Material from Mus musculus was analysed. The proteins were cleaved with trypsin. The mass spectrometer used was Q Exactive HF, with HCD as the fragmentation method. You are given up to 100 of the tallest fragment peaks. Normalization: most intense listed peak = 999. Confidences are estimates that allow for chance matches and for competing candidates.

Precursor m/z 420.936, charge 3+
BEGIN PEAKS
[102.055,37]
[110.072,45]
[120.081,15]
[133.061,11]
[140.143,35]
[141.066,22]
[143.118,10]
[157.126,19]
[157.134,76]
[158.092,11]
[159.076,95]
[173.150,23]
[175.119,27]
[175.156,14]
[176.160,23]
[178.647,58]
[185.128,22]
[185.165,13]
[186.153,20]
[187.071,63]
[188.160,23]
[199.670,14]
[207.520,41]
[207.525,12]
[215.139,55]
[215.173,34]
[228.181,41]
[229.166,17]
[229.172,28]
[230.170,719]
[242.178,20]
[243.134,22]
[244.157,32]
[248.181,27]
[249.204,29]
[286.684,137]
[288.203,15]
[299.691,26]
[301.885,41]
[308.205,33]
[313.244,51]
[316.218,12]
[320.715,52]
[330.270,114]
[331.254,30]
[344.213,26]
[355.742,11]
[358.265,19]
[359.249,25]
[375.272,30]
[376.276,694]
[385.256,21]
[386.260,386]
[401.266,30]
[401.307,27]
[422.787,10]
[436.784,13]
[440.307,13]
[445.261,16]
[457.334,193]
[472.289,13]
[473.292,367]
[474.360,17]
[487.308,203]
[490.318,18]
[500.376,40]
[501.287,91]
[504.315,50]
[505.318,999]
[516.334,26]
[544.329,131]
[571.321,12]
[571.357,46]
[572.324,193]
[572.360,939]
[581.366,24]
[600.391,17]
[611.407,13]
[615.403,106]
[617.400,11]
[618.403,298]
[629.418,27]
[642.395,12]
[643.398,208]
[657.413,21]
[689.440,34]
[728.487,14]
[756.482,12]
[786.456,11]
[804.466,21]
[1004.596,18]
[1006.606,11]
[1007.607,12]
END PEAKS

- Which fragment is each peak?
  {"imm(E)": 102.055, "int AL-CO": 157.134, "int DA-CO": 159.076, "int AL": 185.128, "int DA": 187.071, "int LE-CO": 215.139, "b2(2+)": 229.172, "tag ion": 230.170, "int LE": 243.134, "y2-H2O(2+)": 244.157, "b3(2+)": 286.684, "y1-H2O": 358.265, "y1-NH3": 359.249, "y1": 376.276, "b2-NH3": 440.307, "b2": 457.334, "int K[TMT6plex]D": 473.292, "y2-H2O": 487.308, "y2": 505.318, "int K[TMT6plex]DA": 544.329, "b3": 572.360, "y6(2+)": 581.366, "y3-H2O": 600.391, "a4": 615.403, "y3": 618.403, "b4": 643.398, "int K[TMT6plex]DAL": 657.413, "y4": 689.440, "a5": 728.487, "b5": 756.482, "y5-H2O": 786.456, "y5": 804.466}

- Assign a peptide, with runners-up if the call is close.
  VK[TMT6plex]DALEK[TMT6plex], 0.99

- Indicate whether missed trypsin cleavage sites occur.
  Cleavage did not occur after K2; the total is 1.